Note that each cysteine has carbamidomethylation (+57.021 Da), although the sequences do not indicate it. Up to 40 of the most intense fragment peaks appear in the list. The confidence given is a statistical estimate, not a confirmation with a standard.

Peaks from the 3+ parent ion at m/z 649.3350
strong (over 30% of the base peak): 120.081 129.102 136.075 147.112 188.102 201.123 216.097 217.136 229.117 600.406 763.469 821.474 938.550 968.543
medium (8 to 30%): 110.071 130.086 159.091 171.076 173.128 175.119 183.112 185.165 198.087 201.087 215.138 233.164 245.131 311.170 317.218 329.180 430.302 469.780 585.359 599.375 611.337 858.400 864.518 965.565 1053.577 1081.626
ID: IDYGFAEANTTYGIIGIK, fairly confident
Calculated mass: 1944.9833 Da; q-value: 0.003; Observed mass: 1944.983 Da; Order taken from the database: I1-D2, Y3-N9, G13-I14, G16-I17
Ion assignments: 147.112 y1, 317.218 y3, 430.302 y4, 600.406 y6, 763.469 y7, 864.518 y8, 965.565 y9, 229.117 b2, 129.102 y1-18, 130.086 y1-17, 201.123 a2, 188.102 int. NT-28, 198.087 int. NT-18, 201.087 int. AE, 216.097 int. NT, 120.081 imm(F), 136.075 imm(Y)

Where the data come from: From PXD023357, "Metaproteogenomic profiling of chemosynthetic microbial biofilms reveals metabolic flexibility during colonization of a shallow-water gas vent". Experimental condition: organism: microbial mat metagenome (Epsilon- and Gammaproteobacteria); material: filamentous microbial biofilm; setting: shallow-water marine gas vent, about 3 m depth; extract: total protein, Laemmli buffer and urea, in-gel trypsin digest; method: label-free nanoLC-MS/MS, C18, Q Exactive HF, data-dependent acquisition. Protease used: trypsin.